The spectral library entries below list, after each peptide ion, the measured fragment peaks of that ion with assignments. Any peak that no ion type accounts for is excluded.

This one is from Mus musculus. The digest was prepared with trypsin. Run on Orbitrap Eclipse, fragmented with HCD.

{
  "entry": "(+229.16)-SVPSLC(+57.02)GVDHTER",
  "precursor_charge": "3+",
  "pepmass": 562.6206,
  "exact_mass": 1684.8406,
  "MZ": [110.071, 133.043, 158.093, 175.119, 185.092, 218.059, 225.098, 230.170, 239.114, 253.093, 271.638, 289.207, 304.162, 317.202, 388.276, 398.260, 405.209, 416.271, 513.324, 524.258, 525.242, 542.268, 572.361, 582.345, 600.355, 657.295, 685.445, 713.440, 756.363, 813.385, 930.490, 956.393, 973.415],
  "I": [30, 17, 4, 27, 4, 4, 5, 69, 7, 12, 4, 8, 6, 45, 28, 7, 15, 100, 5, 5, 4, 49, 19, 27, 66, 18, 14, 11, 4, 18, 4, 4, 12],
  "annotation": ["Imm-H", "Imm-C(cam)", "y1-NH3", "y1", "PS internal", "C(+57.02)G internal", "DH-CO internal", "intact tag", "HT internal", "DH internal", "y4++", "a1", "y2", "b1", "a2", "b2-H2O", "y3", "b2", "b3", "y4-H2O", "y4-NH3", "y4", "a4", "b4-H2O", "b4", "y5", "a5", "b5", "y6", "y7", "b7", "y8-NH3", "y8"]
}
Estimated probability: 99%

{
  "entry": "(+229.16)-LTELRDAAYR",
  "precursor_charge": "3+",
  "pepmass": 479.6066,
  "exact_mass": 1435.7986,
  "MZ": [112.087, 136.076, 158.092, 175.119, 187.071, 203.103, 230.170, 231.098, 258.108, 315.259, 321.156, 338.182, 343.254, 367.683, 385.219, 409.219, 416.307, 421.769, 426.291, 432.738, 444.302, 514.801, 545.349, 547.783, 550.319, 555.334, 573.344, 578.257, 595.283, 686.428, 734.358, 847.441, 940.529, 976.484, 1077.532],
  "I": [18, 93, 33, 94, 8, 8, 78, 11, 9, 25, 28, 15, 50, 11, 8, 24, 10, 8, 18, 68, 57, 22, 35, 12, 24, 9, 100, 11, 71, 13, 29, 18, 13, 11, 22],
  "annotation": ["Imm-R-NH3", "Imm-Y", "y1-NH3", "y1", "DA internal", "TE-CO internal", "intact tag", "TE internal", "DAA internal", "a1", "y2-NH3", "y2", "b1", "y6-NH3++", "LRD internal", "y3", "a2", "b5++", "b2-H2O", "y7++", "b2", "b7++", "a3", "y9++", "b8++", "b3-H2O", "b3", "y5-NH3", "y5", "b4", "y6-NH3", "y7-NH3", "b6-NH3", "y8-NH3", "y9-NH3"]
}
Estimated probability: 99%

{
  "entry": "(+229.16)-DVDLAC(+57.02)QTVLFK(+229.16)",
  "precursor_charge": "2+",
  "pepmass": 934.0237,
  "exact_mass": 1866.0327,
  "MZ": [120.081, 133.043, 201.123, 230.170, 289.096, 345.197, 376.275, 416.270, 444.265, 523.344, 559.292, 636.427, 644.381, 672.376, 715.416, 735.496, 743.412, 903.442, 1031.500, 1032.504, 1114.537, 1132.548],
  "I": [12, 3, 4, 100, 4, 33, 42, 8, 8, 16, 55, 11, 3, 20, 3, 3, 18, 6, 6, 7, 4, 4],
  "annotation": ["Imm-F", "Imm-C(cam)", "TV internal", "intact tag", "C(+57.02)Q internal", "b1", "y1", "a2", "b2", "y2", "b3", "y3", "a4", "b4", "a5", "y4", "b5", "b6", "b7", "b7 iso1", "b8-H2O", "b8"]
}
Estimated probability: 99%

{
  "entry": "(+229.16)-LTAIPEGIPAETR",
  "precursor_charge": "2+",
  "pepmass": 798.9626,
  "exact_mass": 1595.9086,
  "MZ": [158.092, 175.119, 230.170, 276.167, 284.124, 298.140, 315.259, 343.254, 444.302, 487.344, 515.339, 556.273, 573.298, 600.428, 628.423, 743.404, 969.499, 1254.667],
  "I": [4, 16, 100, 8, 7, 3, 11, 12, 10, 4, 16, 5, 3, 4, 12, 6, 13, 5],
  "annotation": ["y1-NH3", "y1", "intact tag", "y2", "PEG internal", "PAE internal", "a1", "b1", "b2", "a3", "b3", "y5-NH3", "y5", "a4", "b4", "y7", "y9", "y12"]
}
Estimated probability: 99%

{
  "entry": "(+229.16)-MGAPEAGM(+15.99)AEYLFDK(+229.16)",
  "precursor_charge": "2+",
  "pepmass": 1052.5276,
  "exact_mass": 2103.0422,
  "MZ": [120.081, 136.076, 199.108, 227.102, 230.170, 298.140, 333.215, 355.161, 359.249, 361.210, 376.275, 390.237, 418.232, 461.274, 489.269, 491.302, 638.370, 687.369, 715.363, 751.454, 758.404, 786.400, 843.421, 914.516, 926.457, 997.494, 1020.527, 1043.557, 1114.594, 1126.537, 1254.653, 1289.600, 1325.689, 1402.683, 1551.781],
  "I": [2, 5, 4, 6, 100, 6, 11, 3, 3, 15, 47, 4, 30, 23, 29, 9, 12, 8, 12, 8, 3, 6, 7, 6, 3, 3, 3, 3, 4, 6, 2, 3, 2, 2, 3],
  "annotation": ["Imm-F", "Imm-Y", "PE-CO internal", "PE internal", "intact tag", "APE internal", "a1", "GAPE internal", "y1-NH3", "b1", "y1", "a2", "b2", "a3", "b3", "y2", "y3", "a5", "b5", "y4", "a6", "b6", "b7", "y5", "b8-CH4SO", "b9-CH4SO", "precursor-CH4SO++", "y6", "y7", "b10-CH4SO", "y9-CH4SO", "b11-CH4SO", "y10-CH4SO", "b12-CH4SO", "y12-CH4SO"]
}
Estimated probability: 99%